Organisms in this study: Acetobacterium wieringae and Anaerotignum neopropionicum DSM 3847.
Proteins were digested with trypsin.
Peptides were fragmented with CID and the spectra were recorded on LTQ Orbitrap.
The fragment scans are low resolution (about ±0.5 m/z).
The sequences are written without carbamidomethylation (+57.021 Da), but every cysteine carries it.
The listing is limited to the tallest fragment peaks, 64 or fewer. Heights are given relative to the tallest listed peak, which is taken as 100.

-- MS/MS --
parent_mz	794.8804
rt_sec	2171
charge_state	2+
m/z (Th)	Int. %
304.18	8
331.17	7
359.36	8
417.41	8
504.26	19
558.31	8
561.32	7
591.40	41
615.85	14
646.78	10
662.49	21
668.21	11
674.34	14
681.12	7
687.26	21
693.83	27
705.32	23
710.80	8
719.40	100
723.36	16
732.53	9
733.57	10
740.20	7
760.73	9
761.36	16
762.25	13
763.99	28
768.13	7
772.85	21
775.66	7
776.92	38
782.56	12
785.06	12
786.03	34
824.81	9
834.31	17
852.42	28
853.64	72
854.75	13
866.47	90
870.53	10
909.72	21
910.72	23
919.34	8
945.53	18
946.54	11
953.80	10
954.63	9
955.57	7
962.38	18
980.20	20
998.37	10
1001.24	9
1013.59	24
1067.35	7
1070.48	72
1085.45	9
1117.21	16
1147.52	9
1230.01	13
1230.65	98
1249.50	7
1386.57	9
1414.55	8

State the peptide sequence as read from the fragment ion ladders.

Precursor m/z 794.8804, charge 2+, neutral mass 1587.746 Da.

y series read C-terminus first; origin at water plus a proton (19.018):
y2 304.18: +285.16 = a mass that would fit E + R, or V + W
y3 417.41: +113.23 = L/I
y4 504.26: +86.85 = S
y5 591.40: +87.14 = S
y6 662.49: +71.09 = A
y7 719.40: +56.91 = G
y8 866.47: +147.07 = F
y9 1013.59: +147.12 = F
y10 1070.48: +56.89 = G
y11 1230.65: +160.17 = C(+57.02)
y? 1386.57: +155.92 = a mass that would fit R, or G + V
MH+ exceeds the last y ion by 202.18, corresponding to a mass that would fit A + M, or D + S, or T + T

b series read N-terminus first; origin at a proton (1.007):
b? 359.36: +358.35 = residues left unassigned
b? 723.36: +364.00 = residues left unassigned
b? 870.53: +147.17 = F
b? 998.37: +127.84 = a mass that would fit K/Q, or A + G
b? 1085.45: +87.08 = S
b? 1414.55: +329.10 = residues left unassigned
Spacing between the final b ion and MH+ minus water: 156.19 = R

Across the two ladders, b 1414.55 to the complement of y 304.18: 128.97 = E

The steps fix <gap 202.18><gap 155.92>CGFFGASSLER, where a mass stands for residues that they leave open. L is written for L/I.

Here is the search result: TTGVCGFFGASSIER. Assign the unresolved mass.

202.18 Da is TT, whose residues add up to 202.095.
155.92 Da is GV, whose residues add up to 156.090.
Calculated mass 1587.735 Da; observed 1587.746 Da.

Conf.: 0.99
What each peak is: [(304.18, "y2"), (331.17, "a4"), (359.36, "b4"), (417.41, "y3"), (504.26, "y4"), (558.31, "b6-H2O"), (591.40, "y5"), (615.85, "y11 2+"), (662.49, "y6"), (693.83, "y13 2+"), (705.32, "b7-H2O"), (719.40, "y7"), (723.36, "b7"), (786.03, "parent-H2O 2+"), (852.42, "b8-H2O"), (866.47, "y8"), (870.53, "b8"), (998.37, "b10"), (1013.59, "y9"), (1070.48, "y10"), (1085.45, "b11"), (1230.65, "y11"), (1386.57, "y13"), (1414.55, "b14")]